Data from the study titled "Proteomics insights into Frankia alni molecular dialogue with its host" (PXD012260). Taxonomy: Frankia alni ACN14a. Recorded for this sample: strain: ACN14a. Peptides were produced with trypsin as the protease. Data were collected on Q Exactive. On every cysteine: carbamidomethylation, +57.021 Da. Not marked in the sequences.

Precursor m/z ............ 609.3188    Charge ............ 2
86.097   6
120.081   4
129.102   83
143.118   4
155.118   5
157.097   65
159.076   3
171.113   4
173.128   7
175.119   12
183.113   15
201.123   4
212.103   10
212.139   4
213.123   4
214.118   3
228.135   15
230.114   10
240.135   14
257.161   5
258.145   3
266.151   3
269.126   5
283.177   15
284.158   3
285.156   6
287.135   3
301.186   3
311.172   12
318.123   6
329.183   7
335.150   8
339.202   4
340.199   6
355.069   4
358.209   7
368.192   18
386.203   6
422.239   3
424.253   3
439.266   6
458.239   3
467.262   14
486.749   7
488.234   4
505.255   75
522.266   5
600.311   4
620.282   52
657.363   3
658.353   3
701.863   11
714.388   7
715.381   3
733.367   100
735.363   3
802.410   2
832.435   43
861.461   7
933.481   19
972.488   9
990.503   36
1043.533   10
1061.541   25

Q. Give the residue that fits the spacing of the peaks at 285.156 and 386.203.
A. With a residue mass of 101.048, threonine (T) matches the gap of 101.047.

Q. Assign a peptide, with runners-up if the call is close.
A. {"GVAGTVIDGLCR": "99%"}

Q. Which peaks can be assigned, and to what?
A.
  86.097 imm. L/I
  129.102 a2
  143.118 VA-CO internal
  157.097 b2
  159.076 GT internal
  171.113 VA internal
  173.128 TV-CO internal
  175.119 y1
  183.113 TV-H2O internal
  201.123 TV internal
  212.103 AGT-H2O internal
  228.135 b3
  230.114 AGT internal
  240.135 GTV-H2O internal
  257.161 a4
  258.145 GTV internal
  285.156 b4
  318.123 y2-NH3
  329.183 VAGT internal
  335.150 y2
  358.209 a5
  368.192 b5-H2O
  386.203 b5
  458.239 y8-H2O++
  467.262 b6-H2O
  486.749 y9-H2O++
  488.234 y4-NH3
  505.255 y4
  522.266 y10-H2O++
  600.311 precursor-H2O++
  620.282 y5
  733.367 y6
  832.435 y7
  933.481 y8
  972.488 y9-H2O
  990.503 y9
  1061.541 y10

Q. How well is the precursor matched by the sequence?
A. The expected m/z is 609.3190, making the error -0.3 ppm.

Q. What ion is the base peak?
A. m/z 733.367 represents y6, namely the last 6 residues (IDGLCR), charge 1+.